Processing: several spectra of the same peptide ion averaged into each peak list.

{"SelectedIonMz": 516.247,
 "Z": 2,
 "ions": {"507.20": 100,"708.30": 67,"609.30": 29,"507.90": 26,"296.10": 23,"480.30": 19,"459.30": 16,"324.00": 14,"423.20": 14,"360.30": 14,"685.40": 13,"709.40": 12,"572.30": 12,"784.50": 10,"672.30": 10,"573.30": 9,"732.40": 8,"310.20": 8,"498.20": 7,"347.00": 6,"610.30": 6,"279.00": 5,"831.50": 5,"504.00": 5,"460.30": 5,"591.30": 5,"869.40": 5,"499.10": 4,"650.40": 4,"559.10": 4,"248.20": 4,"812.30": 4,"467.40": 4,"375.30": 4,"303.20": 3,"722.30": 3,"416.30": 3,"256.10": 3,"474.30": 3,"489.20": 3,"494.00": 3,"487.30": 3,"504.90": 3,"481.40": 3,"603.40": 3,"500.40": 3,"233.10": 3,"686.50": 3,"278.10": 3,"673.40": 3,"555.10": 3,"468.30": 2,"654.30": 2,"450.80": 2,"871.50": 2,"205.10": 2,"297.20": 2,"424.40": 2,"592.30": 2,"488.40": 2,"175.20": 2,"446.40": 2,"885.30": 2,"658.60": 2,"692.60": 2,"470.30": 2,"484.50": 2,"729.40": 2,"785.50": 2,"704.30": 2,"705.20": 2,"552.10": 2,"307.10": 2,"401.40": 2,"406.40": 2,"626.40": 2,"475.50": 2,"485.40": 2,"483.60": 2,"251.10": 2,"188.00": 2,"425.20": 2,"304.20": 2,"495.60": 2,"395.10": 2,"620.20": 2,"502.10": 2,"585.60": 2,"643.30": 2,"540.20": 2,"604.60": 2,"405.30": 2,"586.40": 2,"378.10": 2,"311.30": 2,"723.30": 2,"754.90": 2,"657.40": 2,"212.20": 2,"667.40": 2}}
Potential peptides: {"C(cam)YVEGIYK": "99%"}
Mods: carbamidomethylation on C1
Theoretical neutral mass: 1030.4794 Da
Intensity explained: 49%
Backbone bonds with an ion: 6 of 7
Protein's organism: Schizosaccharomyces pombe
Ions assigned: 296.10 -> a2, 310.20 -> y2, 324.00 -> b2, 423.20 -> b3 or y3, 480.30 -> y4, 481.40 -> y4 M+1, 507.20 -> prec-H2O++, 609.30 -> y5, 610.30 -> y5 M+1, 704.30 -> b6-H2O, 708.30 -> y6, 709.40 -> y6 M+1, 722.30 -> b6, 723.30 -> b6 M+1, 871.50 -> y7, 885.30 -> b7

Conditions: The sample derives from Schizosaccharomyces pombe. Fragmentation = CID. Expect fragment mass errors of up to 0.5 m/z.